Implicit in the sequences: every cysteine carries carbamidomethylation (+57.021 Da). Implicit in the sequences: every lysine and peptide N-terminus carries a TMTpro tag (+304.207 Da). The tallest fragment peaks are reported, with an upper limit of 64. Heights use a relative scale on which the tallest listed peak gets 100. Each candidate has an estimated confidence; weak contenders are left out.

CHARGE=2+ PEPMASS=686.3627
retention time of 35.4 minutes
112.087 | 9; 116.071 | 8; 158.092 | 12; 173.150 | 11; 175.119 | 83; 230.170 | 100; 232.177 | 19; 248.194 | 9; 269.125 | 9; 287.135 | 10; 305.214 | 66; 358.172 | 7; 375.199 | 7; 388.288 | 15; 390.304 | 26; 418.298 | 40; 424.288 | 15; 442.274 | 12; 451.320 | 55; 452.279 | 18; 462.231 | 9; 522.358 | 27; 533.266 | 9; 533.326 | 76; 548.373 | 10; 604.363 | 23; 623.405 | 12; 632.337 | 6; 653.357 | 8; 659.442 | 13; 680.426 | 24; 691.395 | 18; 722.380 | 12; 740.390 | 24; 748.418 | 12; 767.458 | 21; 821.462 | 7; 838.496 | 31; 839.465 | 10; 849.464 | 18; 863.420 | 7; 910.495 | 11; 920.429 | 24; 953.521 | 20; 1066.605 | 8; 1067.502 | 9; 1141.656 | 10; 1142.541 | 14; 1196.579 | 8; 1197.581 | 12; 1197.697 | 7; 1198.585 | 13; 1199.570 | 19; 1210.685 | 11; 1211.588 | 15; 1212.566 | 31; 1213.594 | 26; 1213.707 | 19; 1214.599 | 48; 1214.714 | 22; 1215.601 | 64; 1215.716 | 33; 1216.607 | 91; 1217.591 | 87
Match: FGGSSVASAER, almost certain
Monoisotopic mass: 1370.7115 Da; Mass error: -0.5 ppm; Intensity explained: 21%; Neutral mass: 1370.711 Da
Matched peaks: 112.087 = imm R-NH3, 158.092 = y1-NH3, 175.119 = y1, 287.135 = y2-NH3, 305.214 = intact tag, 358.172 = y3-NH3, 375.199 = y3, 424.288 = a1, 452.279 = b1, 462.231 = y4, 533.266 = y5, 632.337 = y6, 653.357 = b4, 722.380 = b5-H2O, 740.390 = b5, 839.465 = b6, 863.420 = y9, 910.495 = b7
Looks chimeric with: LDASGTAK (2+), giving 451.320 = y1, 522.358 = y2, 533.326 = b2, 604.363 = b3, 623.405 = y3, 680.426 = y4, 691.395 = b4, 748.418 = b5, 767.458 = y5, 838.496 = y6, 849.464 = b6, 953.521 = y7

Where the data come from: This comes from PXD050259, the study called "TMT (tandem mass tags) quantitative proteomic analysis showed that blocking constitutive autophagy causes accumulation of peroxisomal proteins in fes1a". Material from Arabidopsis thaliana was analysed. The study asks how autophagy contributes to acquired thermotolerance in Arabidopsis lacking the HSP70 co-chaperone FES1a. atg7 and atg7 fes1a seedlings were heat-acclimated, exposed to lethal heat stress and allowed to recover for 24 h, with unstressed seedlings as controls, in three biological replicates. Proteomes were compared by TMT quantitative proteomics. Sample conditions: material: seedlings; medium: MS solid medium. enzyme=trypsin. How were the spectra acquired? On Q Exactive HF, using HCD.